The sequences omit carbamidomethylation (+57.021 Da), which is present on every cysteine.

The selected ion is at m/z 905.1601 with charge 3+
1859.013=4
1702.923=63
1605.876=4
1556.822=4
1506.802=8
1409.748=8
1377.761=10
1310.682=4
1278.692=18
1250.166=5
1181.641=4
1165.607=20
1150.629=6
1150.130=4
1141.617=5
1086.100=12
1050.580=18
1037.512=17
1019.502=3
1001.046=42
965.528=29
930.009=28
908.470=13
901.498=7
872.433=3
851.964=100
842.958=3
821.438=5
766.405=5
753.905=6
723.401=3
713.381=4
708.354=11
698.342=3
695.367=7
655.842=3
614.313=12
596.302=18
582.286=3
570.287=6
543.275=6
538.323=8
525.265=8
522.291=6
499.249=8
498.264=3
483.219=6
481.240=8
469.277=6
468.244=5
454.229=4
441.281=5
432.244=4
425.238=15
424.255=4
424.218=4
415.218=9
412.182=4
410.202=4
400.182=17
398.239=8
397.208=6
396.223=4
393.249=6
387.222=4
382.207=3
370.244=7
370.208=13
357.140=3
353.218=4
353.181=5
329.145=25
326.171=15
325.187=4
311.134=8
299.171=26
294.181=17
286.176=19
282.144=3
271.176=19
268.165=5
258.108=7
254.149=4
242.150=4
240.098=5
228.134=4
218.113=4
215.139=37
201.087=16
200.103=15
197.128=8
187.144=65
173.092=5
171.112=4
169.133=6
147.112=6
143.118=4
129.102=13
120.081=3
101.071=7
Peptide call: TIAEQAVAAGVPVEVIKESLGEEVFK - confident
Calculated monoisotopic mass: 2712.4586 Da | Precursor error: -0.0 ppm | Bond coverage: 24 of 25 | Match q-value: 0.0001 | Species: Homo sapiens | Order not fixed by the main ion series: T1-I2
Labelled peaks:
101.071,immonium Q
120.081,immonium F
129.102,y1-H2O
143.118,int AV-CO
147.112,y1
171.112,int AV
173.092,int AE-CO
187.144,a2
197.128,y3^2
200.103,int QA
201.087,int AE
215.139,b2
228.134,int AGV
240.098,int EQ-H2O
242.150,int AVA
254.149,int GVP
258.108,int EQ
268.165,b3-H2O
286.176,b3
294.181,y2
299.171,int QAV
311.134,int AEQ-H2O
325.187,int AGVP
326.171,y5^2
329.145,int AEQ
353.218,int GVPV
370.208,int QAVA
387.222,a4
393.249,y3
397.208,b4-H2O
400.182,int AEQA
415.218,b4
425.238,int VPVE
522.291,y4
525.265,b5-H2O
538.323,int PVEVI
543.275,b5
596.302,b6-H2O
614.313,b6
695.367,b7-H2O
708.354,y6
713.381,b7
753.905,y13^2
766.405,b8-H2O
821.438,y7
842.958,y15-H2O^2
851.964,y15^2
901.498,y16^2
908.470,y8
930.009,y17^2
965.528,y18^2
1001.046,y19^2
1019.502,y9-H2O
1037.512,y9
1050.580,y20^2
1086.100,y21^2
1141.617,y22-NH3^2
1150.130,y22^2
1150.629,y22^2 isotope
1165.607,y10
1250.166,y24^2
1278.692,y11
1377.761,y12
1506.802,y13
1605.876,y14
1702.923,y15
1859.013,y17

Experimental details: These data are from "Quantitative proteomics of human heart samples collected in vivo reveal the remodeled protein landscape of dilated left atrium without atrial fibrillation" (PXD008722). The sample under study is from Homo sapiens. Recorded for this sample: material: right atrium biopsy; clinical group: mitral valve regurgitation; fraction: 2. Cleaved with trypsin. Acquisition: HCD on Q Exactive.